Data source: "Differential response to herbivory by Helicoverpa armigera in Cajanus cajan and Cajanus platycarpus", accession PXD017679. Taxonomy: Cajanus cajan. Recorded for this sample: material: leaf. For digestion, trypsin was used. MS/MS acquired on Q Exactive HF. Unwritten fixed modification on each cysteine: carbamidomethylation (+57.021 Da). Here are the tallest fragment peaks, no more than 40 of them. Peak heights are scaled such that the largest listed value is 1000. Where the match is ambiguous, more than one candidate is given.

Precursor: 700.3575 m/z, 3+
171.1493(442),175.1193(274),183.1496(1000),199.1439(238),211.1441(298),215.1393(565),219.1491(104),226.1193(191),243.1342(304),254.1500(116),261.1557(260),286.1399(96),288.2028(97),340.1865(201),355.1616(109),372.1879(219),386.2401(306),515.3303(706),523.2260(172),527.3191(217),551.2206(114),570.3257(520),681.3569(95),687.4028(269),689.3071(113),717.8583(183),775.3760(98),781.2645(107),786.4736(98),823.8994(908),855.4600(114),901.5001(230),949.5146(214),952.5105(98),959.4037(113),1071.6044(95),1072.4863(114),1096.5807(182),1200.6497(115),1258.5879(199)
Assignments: y2 +NK = 261.1557, y8 = 949.5146, y9 +F = 1096.5807, y13^2 = 717.8583, y14^2 +D = 775.3760, y15^2 +P = 823.8994, b2 +LE = 243.1342, b3 +P = 340.1865, y3-17 = 372.1879, a2 = 215.1393, int. PDGSGH = 551.2206
Peptide call: LEPLPDGSGHFFNLSVQNK
Estimated confidence: 0.90
PTMs: none; Chemical formula: C95H143N25O29; Mass error: +1.1 ppm; Explained intensity: 33%; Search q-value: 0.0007; Stretches of unproven order: L1-E2, G7-H10, F12-Q17, N18-K19